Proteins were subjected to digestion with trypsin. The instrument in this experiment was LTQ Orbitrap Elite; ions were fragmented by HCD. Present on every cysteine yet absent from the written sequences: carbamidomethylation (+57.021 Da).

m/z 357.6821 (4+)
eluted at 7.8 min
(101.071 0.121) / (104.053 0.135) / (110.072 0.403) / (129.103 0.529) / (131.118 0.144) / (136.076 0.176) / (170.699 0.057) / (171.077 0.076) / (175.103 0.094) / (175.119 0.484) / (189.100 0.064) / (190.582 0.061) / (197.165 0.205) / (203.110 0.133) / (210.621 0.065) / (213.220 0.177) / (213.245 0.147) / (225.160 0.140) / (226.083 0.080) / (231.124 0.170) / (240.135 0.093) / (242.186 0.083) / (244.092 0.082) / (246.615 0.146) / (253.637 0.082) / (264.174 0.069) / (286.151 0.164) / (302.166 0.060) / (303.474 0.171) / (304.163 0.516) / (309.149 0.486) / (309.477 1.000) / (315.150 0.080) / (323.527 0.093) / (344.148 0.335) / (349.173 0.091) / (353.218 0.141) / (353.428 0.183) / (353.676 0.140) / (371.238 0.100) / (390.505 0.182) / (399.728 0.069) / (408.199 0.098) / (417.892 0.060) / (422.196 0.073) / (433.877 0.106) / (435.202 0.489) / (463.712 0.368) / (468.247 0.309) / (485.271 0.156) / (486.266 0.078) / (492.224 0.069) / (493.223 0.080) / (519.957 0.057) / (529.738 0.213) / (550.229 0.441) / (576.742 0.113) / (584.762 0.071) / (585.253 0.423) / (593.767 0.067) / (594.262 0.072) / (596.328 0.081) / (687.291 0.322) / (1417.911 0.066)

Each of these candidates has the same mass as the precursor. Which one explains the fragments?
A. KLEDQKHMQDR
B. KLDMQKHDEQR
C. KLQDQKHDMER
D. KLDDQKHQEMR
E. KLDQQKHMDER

(C)
Matches among the b and y ions: 4 for A, 4 for B, 13 for C, 5 for D and 11 for E.

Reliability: 99%
Peak annotations: 101.07 = imm(Q); 104.05 = imm(M); 110.07 = imm(H); 175.12 = y(1); 225.16 = b(2)-NH3; 242.19 = b(2); 244.09 = int. QD; 286.15 = y(2)-H2O; 304.16 = y(2); 315.15 = y(7)^3; 344.15 = y(5)^2; 353.22 = b(3)-NH3; 353.43 = parent-NH3^4; 353.68 = parent-NH3^4 iso1; 408.20 = y(6)^2; 433.88 = y(10)^3; 435.20 = y(3); 463.71 = y(7)-NH3^2; 468.25 = b(4)-NH3; 485.27 = b(4); 529.74 = y(8)^2; 550.23 = y(4); 584.76 = y(9)-H2O^2; 585.25 = y(9)-NH3^2; 593.77 = y(9)^2; 687.29 = y(5)